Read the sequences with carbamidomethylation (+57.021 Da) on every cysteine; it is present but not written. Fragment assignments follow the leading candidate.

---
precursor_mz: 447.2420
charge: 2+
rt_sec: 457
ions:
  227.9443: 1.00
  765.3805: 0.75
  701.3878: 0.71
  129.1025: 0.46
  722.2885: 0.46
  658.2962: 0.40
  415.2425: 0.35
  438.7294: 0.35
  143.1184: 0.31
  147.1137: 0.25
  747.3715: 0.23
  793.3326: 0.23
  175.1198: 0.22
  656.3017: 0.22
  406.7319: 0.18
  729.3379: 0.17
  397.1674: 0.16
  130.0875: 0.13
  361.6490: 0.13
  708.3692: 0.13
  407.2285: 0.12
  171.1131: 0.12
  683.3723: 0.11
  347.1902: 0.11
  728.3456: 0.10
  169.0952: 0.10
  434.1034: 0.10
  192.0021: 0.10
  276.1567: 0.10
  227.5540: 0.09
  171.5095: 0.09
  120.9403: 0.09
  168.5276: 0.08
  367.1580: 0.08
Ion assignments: y1 +K (147.1137); y2 +E (276.1567); y3 +A (347.1902); y6 +TIM(+15.99) (708.3692); y7 +G (765.3805); b7 (747.3715); y1-H2O (129.1025); y1-NH3 (130.0875); y7-CH4SO (701.3878); b2-NH3 (169.0952); b7-CH4SO (683.3723); precursor-CH4SO²⁺ (415.2425); precursor-NH3²⁺ (438.7294)
Rank 1: KGTIM(+15.99)AEK [0.99]
Modified residues: oxidation on M5
Elemental formula: C37H68N10O13S
Theoretical neutral mass: 892.4688 Da
Precursor mass error: +0.7 ppm
Bond coverage: 5 of 7
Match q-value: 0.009
Protein match: Coronin (Coro1a, G5BRC3)
Residues: 207-214
Neutral mass: 892.469 Da
Residues the ladder does not order: T3-M5

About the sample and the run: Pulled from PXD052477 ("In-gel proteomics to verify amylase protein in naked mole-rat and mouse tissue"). Species in the dataset: Mus musculus and Heterocephalus glaber. The sample: extract: in-gel tryptic digest. The sample was digested using trypsin. Acquired on Orbitrap Exploris 480 with HCD.